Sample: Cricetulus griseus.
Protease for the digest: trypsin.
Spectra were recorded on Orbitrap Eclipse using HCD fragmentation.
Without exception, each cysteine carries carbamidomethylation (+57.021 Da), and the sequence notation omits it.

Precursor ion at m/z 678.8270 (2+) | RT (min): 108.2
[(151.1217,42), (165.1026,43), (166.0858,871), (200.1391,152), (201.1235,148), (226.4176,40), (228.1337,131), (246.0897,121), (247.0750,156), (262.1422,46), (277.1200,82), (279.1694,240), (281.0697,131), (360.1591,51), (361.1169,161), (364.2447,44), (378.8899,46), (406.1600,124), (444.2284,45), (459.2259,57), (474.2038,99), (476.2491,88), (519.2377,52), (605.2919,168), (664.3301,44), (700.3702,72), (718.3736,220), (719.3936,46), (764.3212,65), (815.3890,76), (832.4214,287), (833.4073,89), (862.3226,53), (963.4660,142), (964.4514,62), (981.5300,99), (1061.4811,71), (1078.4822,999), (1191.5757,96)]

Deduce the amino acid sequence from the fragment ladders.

For the precursor at m/z 678.8270 in charge state 2+, the neutral mass is 1355.639 Da.

Beginning at a proton (1.007), read the b ions from the N-terminus:
b2 200.1391: +199.1318 = a gap (could be A + K, in either order)
b4 476.2491: +276.1100 = a gap (could be E + F, in either order)
b5 605.2919: +129.0428 = E
b6 718.3736: +113.0817 = L/I
b7 832.4214: +114.0478 = N
b8 963.4660: +131.0446 = M
b9 1078.4822: +115.0162 = D
b10 1191.5757: +113.0935 = L/I
(MH+ - H2O) less the final b ion: 147.06 = F

The steps fix <gap 199.1318><gap 276.1100>ELNMDLF, where a mass stands for residues that they leave open. L is written for L/I.

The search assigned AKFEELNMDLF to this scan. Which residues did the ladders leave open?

199.1318: AK, 199.132 by calculation
276.1100: FE, 276.111 by calculation
Its calculated mass is 1355.643 Da, and the precursor gives 1355.639.

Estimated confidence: near certain
Matched peaks:
ion	m/z
y1	166.0858
y2	279.1694
b2	200.1391
b4	476.2491
b5	605.2919
b6	718.3736
b7	832.4214
b8	963.4660
b9	1078.4822
b10	1191.5757
b4-17	459.2259
b6-18	700.3702
b7-17	815.3890
int(LN)	228.1337
int(NM)	246.0897
int(MD)	247.0750
int(FE)	277.1200
int(MDL)	360.1591
int(NMD)	361.1169
int(FEE)	406.1600
int(LNMD)	474.2038